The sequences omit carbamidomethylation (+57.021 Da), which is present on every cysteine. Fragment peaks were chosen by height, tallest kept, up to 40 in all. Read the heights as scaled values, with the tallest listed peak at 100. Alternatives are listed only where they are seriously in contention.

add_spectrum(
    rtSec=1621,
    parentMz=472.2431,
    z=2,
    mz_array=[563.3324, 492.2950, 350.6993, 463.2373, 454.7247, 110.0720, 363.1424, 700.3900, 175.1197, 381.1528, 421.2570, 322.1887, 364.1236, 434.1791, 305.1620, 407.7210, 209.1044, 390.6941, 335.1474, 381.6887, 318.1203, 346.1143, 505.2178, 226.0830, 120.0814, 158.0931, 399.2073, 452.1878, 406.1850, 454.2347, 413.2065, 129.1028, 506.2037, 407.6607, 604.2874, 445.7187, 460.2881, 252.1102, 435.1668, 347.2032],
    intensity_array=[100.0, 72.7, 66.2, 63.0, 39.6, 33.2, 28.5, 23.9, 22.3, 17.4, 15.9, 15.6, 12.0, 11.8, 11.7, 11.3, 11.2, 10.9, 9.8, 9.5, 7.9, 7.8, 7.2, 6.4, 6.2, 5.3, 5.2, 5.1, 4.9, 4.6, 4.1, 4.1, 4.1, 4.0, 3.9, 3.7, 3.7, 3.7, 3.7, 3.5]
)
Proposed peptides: {"Q[Deamidated]NHAAVFR": "likely", "QN[Deamidated]HAAVFR": "unlikely"}
Taxon: Homo sapiens
Neutral mass: 942.472 Da
Matched peaks (first sequence):
* 110.0720 = immonium H
* 120.0814 = immonium F
* 158.0931 = y1-NH3+
* 175.1197 = y1+
* 209.1044 = int. HA
* 226.0830 = b2-H2O+
* 252.1102 = int. NH
* 305.1620 = y2-NH3+
* 322.1887 = y2+
* 350.6993 = y6++
* 363.1424 = b3-H2O+
* 364.1236 = b3-NH3+
* 381.1528 = b3+
* 399.2073 = y7-NH3++
* 407.7210 = y7++
* 421.2570 = y3+
* 434.1791 = b4-H2O+
* 435.1668 = b4-NH3+
* 452.1878 = b4+
* 463.2373 = prec-H2O++
* 492.2950 = y4+
* 505.2178 = b5-H2O+
* 506.2037 = b5-NH3+
* 563.3324 = y5+
* 604.2874 = b6-H2O+
* 700.3900 = y6+

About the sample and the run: organism=Homo sapiens. Frag. method: HCD.